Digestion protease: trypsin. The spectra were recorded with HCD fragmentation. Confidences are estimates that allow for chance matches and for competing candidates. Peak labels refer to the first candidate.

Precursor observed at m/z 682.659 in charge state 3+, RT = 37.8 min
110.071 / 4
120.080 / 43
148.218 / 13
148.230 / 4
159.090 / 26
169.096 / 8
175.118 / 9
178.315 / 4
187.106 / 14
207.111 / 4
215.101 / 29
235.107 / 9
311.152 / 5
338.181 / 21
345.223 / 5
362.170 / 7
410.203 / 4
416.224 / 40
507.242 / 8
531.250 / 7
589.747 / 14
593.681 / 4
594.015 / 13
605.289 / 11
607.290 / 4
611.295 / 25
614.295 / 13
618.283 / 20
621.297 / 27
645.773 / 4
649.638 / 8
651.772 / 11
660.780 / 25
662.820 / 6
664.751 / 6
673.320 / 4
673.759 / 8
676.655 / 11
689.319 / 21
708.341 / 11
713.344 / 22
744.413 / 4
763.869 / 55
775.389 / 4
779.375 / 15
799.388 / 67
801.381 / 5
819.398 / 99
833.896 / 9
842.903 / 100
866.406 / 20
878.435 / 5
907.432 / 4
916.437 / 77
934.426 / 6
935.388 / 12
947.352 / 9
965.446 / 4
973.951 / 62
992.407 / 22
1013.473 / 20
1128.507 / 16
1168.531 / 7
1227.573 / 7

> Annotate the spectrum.
m/z 110.071: H immonium
m/z 120.080: F immonium
m/z 175.118: y1
m/z 187.106: a2
m/z 207.111: internal FS-CO
m/z 215.101: b2
m/z 235.107: internal FS
m/z 311.152: y5++
m/z 338.181: y2
m/z 362.170: b3
m/z 410.203: y7++
m/z 605.289: b11-H2O++
m/z 611.295: y16+++
m/z 614.295: b11++
m/z 649.638: y17+++
m/z 662.820: b12++
m/z 676.655: precursor-H2O+++
m/z 713.344: b13++
m/z 763.869: y13++
m/z 799.388: y14++
m/z 801.381: y7-H2O
m/z 819.398: y7
m/z 833.896: y15-H2O++
m/z 842.903: y15++
m/z 878.435: b8
m/z 907.432: y16-H2O++
m/z 916.437: y16++
m/z 934.426: y8
m/z 965.446: y17-NH3++
m/z 973.951: y17++
m/z 1168.531: y10
m/z 1227.573: b11

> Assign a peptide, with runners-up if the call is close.
1) VDFSATTRPHDPTPGEYR [0.99]